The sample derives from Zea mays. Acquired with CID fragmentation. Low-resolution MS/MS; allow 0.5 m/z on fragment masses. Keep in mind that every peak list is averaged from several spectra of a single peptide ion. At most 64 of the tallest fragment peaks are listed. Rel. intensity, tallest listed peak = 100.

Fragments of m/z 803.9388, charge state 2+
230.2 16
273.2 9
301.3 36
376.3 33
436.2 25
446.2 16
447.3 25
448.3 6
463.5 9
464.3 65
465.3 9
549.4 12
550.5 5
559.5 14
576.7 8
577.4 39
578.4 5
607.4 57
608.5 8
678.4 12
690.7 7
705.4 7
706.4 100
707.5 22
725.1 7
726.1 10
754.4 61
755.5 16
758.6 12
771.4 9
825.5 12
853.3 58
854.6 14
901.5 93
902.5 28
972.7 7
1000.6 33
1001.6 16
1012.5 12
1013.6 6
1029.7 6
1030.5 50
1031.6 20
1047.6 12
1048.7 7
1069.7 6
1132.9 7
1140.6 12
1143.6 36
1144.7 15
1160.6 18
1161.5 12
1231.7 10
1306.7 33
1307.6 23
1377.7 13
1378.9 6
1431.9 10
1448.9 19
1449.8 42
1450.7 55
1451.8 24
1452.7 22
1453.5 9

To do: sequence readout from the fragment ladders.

Precursor: m/z 803.9388; charge: 2+; neutral mass: 1605.863 Da.

The y series is read from the C-terminus and starts from water plus a proton (19.018):
y1 376.3: +357.3 = K(+229.16)
y2 447.3: +71.0 = A
y 607.4: +160.1 = maybe C + G; order not shown
y 754.4: +147.0 = F
y 901.5: +147.1 = F
y 1030.5: +129.0 = E
y 1143.6: +113.1 = L/I
y 1306.7: +163.1 = Y
Last y ion to whole peptide (MH+): 300.2 = A with the terminal +229.16

b ions in order from the N-terminus, measured from a proton (1.007):
b1 301.3: +300.3 = A with the terminal +229.16
b2 464.3: +163.0 = Y
b3 577.4: +113.1 = L/I
b4 706.4: +129.0 = E
b5 853.3: +146.9 = F
b6 1000.6: +147.3 = F
b 1160.6: +160.0 = maybe C + G; order not shown
b 1231.7: +71.1 = A
Remaining mass between the last b ion and MH+ - H2O: 357.2 = K(+229.16)

From these steps alone: (tmt)-AYLEFF{160.0}AK(tmt). Each L may be isoleucine.

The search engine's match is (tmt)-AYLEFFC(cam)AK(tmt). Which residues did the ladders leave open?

Gap 160.0 -> C(cam) (160.031)
Whole peptide: calculated 1605.863 Da, measured 1605.863.

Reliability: 0.99
Ion assignments:
* 273.2 = a1
* 301.3 = b1
* 376.3 = y1
* 436.2 = a2
* 446.2 = b2-H2O
* 447.3 = y2
* 448.3 = y2 isotope
* 464.3 = b2
* 465.3 = b2 isotope
* 549.4 = a3
* 559.5 = b3-H2O
* 577.4 = b3
* 578.4 = b3 isotope
* 607.4 = y3
* 608.5 = y3 isotope
* 678.4 = a4
* 706.4 = b4
* 707.5 = b4 isotope
* 754.4 = y4
* 755.5 = y4 isotope
* 825.5 = a5
* 853.3 = b5
* 901.5 = y5
* 902.5 = y5 isotope
* 972.7 = a6
* 1000.6 = b6
* 1001.6 = b6 isotope
* 1012.5 = y6-H2O
* 1030.5 = y6
* 1031.6 = y6 isotope
* 1143.6 = y7
* 1144.7 = y7 isotope
* 1160.6 = b7
* 1161.5 = b7 isotope
* 1231.7 = b8
* 1306.7 = y8
* 1307.6 = y8 isotope